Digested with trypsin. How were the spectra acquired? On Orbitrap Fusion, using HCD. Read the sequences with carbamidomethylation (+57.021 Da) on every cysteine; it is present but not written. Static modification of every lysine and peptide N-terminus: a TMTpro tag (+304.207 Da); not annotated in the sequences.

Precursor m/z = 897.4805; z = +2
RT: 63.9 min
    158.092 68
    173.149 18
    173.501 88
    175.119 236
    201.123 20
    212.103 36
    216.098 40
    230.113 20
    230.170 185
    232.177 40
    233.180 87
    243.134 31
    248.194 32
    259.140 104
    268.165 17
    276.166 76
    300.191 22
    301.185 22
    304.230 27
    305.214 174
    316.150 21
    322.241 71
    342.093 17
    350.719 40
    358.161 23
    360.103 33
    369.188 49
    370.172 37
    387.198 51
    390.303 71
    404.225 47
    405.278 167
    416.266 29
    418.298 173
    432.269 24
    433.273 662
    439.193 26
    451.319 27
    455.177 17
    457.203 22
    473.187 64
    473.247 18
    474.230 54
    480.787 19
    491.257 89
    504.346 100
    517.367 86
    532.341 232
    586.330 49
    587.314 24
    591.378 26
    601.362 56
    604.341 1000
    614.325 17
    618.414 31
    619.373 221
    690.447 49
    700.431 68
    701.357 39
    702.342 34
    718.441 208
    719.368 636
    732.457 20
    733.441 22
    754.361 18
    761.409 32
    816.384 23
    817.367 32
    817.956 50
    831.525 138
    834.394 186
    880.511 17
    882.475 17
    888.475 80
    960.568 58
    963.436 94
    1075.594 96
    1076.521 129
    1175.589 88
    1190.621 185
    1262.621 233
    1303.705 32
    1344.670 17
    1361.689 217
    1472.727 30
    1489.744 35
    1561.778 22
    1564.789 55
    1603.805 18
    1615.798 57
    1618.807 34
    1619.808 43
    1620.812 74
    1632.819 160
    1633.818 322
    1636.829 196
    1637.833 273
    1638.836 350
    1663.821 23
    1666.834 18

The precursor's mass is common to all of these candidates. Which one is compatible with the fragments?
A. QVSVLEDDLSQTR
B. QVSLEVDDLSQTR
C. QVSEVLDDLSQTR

Candidate A, QVSVLEDDLSQTR.

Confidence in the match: confident
Marked peaks:
175.119: y1
276.166: y2
404.225: y3
491.257: y4
604.341: y5
719.368: y6
834.394: y7
963.436: y8
1076.521: y9
1175.589: y10
1262.621: y11
1361.689: y12
433.273: b1
532.341: b2
619.373: b3
718.441: b4
831.525: b5
960.568: b6
1075.594: b7
1190.621: b8
1303.705: b9
158.092: y1-17
259.140: y2-17
387.198: y3-17
473.247: y4-18
474.230: y4-17
586.330: y5-18
587.314: y5-17
701.357: y6-18
702.342: y6-17
816.384: y7-18
817.367: y7-17
1344.670: y12-17
601.362: b3-18
700.431: b4-18
405.278: a1
504.346: a2
591.378: a3
690.447: a4
888.475: prec-18(2+)
201.123: int LS
212.103: int QT-18
216.098: int SQ
230.113: int QT
243.134: int LE
300.191: int SVL
316.150: int DLS
342.093: int EDD-18
358.161: int LED
360.103: int EDD
473.187: int LEDD
305.214: intact tag